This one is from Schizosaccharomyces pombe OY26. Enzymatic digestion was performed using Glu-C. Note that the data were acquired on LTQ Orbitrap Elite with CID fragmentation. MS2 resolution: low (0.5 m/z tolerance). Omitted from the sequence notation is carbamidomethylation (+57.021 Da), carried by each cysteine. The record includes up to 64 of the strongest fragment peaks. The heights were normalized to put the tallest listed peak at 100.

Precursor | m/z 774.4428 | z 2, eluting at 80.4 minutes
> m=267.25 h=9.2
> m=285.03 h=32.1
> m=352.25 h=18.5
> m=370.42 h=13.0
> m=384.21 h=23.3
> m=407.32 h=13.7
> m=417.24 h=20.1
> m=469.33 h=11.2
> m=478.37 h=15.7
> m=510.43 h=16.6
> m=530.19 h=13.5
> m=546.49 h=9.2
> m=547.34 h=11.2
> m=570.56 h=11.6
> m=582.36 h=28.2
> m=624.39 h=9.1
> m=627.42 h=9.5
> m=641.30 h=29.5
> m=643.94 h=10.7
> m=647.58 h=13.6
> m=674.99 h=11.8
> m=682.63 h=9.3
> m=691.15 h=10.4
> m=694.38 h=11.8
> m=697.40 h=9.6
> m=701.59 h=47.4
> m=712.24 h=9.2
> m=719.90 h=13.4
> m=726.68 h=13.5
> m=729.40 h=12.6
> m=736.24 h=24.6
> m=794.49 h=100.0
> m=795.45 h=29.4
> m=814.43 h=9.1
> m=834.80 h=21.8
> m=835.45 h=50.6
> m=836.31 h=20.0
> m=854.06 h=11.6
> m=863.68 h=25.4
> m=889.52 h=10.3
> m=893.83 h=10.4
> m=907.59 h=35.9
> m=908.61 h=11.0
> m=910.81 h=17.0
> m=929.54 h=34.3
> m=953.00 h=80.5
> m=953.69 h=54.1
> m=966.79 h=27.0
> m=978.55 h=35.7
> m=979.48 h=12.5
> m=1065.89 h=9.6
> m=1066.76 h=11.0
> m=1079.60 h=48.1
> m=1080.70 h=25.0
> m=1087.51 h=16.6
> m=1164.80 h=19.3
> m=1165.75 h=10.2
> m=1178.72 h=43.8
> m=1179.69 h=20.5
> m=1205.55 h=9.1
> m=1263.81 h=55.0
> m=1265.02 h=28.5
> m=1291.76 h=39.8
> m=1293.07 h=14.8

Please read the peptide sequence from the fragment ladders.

The precursor sits at m/z 774.4428 with charge 2+, so the neutral mass is 1546.871 Da.

y series, read from the C-terminus, beginning at water plus a proton (19.018):
y2 285.03: +266.01 = a gap, perhaps E + H
y3 384.21: +99.18 = V
y5 582.36: +198.15 = a gap, perhaps P + T, or V + V
y6 697.40: +115.04 = D
y7 794.49: +97.09 = P
y8 907.59: +113.10 = L/I
y9 978.55: +70.96 = A
y10 1079.60: +101.05 = T
y11 1178.72: +99.12 = V
y12 1291.76: +113.04 = L/I
What is left from the last y ion to MH+: 256.12 = perhaps K/Q + K/Q

In the b series, reading runs from the N-terminus and begins at a proton (1.007):
b(n) 370.42: +369.41 = an unread stretch
b(n) 469.33: +98.91 = V
b(n) 641.30: +171.97 = a gap, perhaps A + T, or D + G
b(n) 1164.80: +523.50 = an unread stretch
b(n) 1263.81: +99.01 = V
From the final b ion to the full peptide (MH+, water subtracted): 266.06 = a gap, perhaps E + H

So far the sequence reads [256.12 Da]LVTALPD[198.15 Da]V[266.01 Da], with masses in place of the unread parts. L stands for leucine or isoleucine, which have the same mass.

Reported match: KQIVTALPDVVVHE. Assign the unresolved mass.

Gap 256.12 -> KQ (256.154)
Gap 198.15 -> VV (198.137)
Gap 266.01 -> HE (266.102)
The peptide's calculated mass is 1546.872 Da.

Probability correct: 99%
Identified fragments: y2+ (285.03), b3-H2O+ (352.25), b3+ (370.42), y3+ (384.21), b4+ (469.33), y5+ (582.36), b6-NH3+ (624.39), b6+ (641.30), y6+ (697.40), y7+ (794.49), y7+ iso1 (795.45), y8-H2O+ (889.52), y8+ (907.59), y8+ iso1 (908.61), y9+ (978.55), y9+ iso1 (979.48), y10+ (1079.60), y10+ iso1 (1080.70), b11+ (1164.80), b11+ iso1 (1165.75), y11+ (1178.72), y11+ iso1 (1179.69), b12+ (1263.81), y12+ (1291.76)